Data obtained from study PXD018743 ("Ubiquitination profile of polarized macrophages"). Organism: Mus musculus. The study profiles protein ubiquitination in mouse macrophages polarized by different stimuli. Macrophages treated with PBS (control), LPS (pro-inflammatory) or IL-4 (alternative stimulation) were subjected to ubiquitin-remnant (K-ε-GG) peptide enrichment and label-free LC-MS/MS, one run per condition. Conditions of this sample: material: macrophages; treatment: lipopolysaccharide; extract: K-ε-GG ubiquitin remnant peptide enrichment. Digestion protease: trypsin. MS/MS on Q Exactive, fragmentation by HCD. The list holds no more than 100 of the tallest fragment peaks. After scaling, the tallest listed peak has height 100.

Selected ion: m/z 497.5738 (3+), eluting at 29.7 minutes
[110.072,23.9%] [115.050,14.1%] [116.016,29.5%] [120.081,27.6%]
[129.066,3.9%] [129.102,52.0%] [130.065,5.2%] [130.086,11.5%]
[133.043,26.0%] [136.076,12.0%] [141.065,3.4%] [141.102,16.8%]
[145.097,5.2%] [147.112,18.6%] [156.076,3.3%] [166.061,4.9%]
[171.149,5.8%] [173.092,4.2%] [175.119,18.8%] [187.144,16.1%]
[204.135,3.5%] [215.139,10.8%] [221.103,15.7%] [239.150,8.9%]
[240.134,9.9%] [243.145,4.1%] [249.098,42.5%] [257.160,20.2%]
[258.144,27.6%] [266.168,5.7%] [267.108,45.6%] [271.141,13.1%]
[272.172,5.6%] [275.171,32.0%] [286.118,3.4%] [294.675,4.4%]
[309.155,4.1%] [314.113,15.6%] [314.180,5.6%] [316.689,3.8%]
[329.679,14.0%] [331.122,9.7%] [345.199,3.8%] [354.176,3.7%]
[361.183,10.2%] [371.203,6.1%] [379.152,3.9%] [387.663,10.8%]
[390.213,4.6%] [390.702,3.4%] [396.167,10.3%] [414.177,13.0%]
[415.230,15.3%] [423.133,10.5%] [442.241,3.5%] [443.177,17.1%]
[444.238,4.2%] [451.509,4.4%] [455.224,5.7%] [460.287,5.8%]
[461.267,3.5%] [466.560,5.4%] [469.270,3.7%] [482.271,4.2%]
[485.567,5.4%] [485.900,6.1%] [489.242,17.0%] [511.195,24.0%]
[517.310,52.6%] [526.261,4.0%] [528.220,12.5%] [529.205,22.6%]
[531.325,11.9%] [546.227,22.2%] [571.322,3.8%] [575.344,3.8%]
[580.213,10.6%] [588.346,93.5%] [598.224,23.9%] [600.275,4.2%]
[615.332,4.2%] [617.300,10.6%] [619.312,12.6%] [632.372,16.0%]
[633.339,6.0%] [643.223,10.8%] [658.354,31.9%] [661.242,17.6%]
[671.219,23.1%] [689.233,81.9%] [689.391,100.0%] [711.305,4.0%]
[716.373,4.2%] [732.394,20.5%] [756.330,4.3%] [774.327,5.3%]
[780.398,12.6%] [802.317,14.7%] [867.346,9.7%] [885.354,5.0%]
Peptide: EHFDC(+57.02)LTAK(+114.04)QK
Reliability: 0.99
Modifications: carbamidomethylation on C5 and a diglycine remnant of ubiquitin on K9; Formula: C63H99N19O21S; Calculated monoisotopic mass: 1489.6984 Da; Explained intensity: 61%; Bond coverage: 9 of 10; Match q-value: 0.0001; Taxon: Mus musculus; Precursor neutral mass: 1489.700 Da; Order not shown by the fragments: E1-H2
Fragment annotation: 689.39 [y5]; 588.35 [y4]; 689.23 [b5]; 517.31 [y3]; 129.10 [y1-H2O]; 267.11 [b2]; 249.10 [b2-H2O]; 275.17 [y2]; 120.08 [immonium F]; 258.14 [y2-NH3]; 133.04 [immonium C(cam)]; 511.20 [b4-H2O]; 110.07 [immonium H]; 671.22 [b5-H2O]; 529.21 [b4]; 257.16 [y2-H2O]; 147.11 [y1]; 661.24 [a5]; 443.18 [b7-H2O++]; 187.14 [int(LT-CO)]; 415.23 [int(TAK(+114.04))]; 802.32 [b6]; 414.18 [b3]; 130.09 [y1-NH3]; 215.14 [int(LT)]; 423.13 [int(FDC(+57.02))]; 396.17 [b3-H2O]; 371.20 [int(K(+114.04)Q)]; 314.18 [int(AK(+114.04))]; 774.33 [a6]; 145.10 [int(TA-CO)]; 885.35 [b7-H2O]; 294.68 [y4++]; 173.09 [int(TA)]; 345.20 [y5++]; 571.32 [y4-NH3]; 442.24 [int(AK(+114.04)Q)]